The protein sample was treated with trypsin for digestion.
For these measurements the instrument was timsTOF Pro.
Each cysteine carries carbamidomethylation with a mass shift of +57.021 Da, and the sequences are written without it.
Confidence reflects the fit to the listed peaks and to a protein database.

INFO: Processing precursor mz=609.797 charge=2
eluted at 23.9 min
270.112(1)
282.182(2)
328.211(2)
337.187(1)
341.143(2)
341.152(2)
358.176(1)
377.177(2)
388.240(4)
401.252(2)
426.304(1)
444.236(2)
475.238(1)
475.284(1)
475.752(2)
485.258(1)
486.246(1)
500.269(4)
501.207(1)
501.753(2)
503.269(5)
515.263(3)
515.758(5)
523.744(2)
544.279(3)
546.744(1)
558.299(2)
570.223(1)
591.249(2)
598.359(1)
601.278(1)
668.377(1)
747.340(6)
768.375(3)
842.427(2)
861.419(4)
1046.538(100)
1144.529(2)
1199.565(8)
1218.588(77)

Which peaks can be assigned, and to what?
388.240 y3, 503.269 y4, 475.238 y8(2+), 1046.538 y9, 270.112 b3, 341.143 b4, 485.258 y4-18, 486.246 y4-17, 747.340 y6-18, 861.419 y7-17, 515.263 y9-17(2+), 1144.529 y10-17, 601.278 prec-17(2+), 1218.588 prec, 282.182 internal PAL, 544.279 internal PALFD

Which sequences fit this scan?
GDPALFDDGRR (0.99)

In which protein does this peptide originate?
Cobyric acid synthase (cobQ, A0A0H3C8A6), residues 199 to 209.

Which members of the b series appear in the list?
b3 and b4.

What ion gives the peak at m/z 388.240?
The peak at m/z 388.240 is assigned to y3, which represents the last 3 residues (GRR), charge 1+.

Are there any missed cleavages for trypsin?
The peptide has 1, after R10.